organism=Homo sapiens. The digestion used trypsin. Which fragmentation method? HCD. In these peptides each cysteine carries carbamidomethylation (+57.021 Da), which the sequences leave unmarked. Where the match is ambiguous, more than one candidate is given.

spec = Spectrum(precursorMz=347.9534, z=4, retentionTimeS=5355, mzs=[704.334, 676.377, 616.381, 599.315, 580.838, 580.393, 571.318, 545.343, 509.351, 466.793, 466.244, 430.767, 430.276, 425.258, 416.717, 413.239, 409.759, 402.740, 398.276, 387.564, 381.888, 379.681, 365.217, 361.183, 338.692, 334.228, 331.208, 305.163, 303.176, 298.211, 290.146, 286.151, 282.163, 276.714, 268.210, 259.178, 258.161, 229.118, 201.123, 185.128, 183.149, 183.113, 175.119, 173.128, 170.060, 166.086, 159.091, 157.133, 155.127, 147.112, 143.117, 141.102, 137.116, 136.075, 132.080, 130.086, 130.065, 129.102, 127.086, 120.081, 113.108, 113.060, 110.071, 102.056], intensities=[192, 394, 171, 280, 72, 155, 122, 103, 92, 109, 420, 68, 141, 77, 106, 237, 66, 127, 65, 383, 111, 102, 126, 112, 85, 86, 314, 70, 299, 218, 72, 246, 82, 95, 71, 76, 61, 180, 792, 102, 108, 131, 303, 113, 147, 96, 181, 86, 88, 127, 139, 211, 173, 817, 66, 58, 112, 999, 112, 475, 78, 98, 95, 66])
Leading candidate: DLDLKKPIYQR
Assignment confidence: near certain
PTMs: none; Precursor error: +1.5 ppm; Intensity explained: 36%; Bond coverage: 7 of 10; From protein: S-adenosylmethionine synthase isoform type-2 (MAT2A, P31153); Taxon: Homo sapiens; Order not shown by the fragments: D3-K5, P7-I8
Peak annotations:
Imm-Y: 136.075
y1: 175.119
a2: 201.123
b2: 229.118
y2-NH3: 286.151
y2: 303.176
y5^2: 338.692
y9^3: 387.564
y6^2: 402.740
y10^3: 425.258
y3: 466.244
y9^2: 580.838
y5: 676.377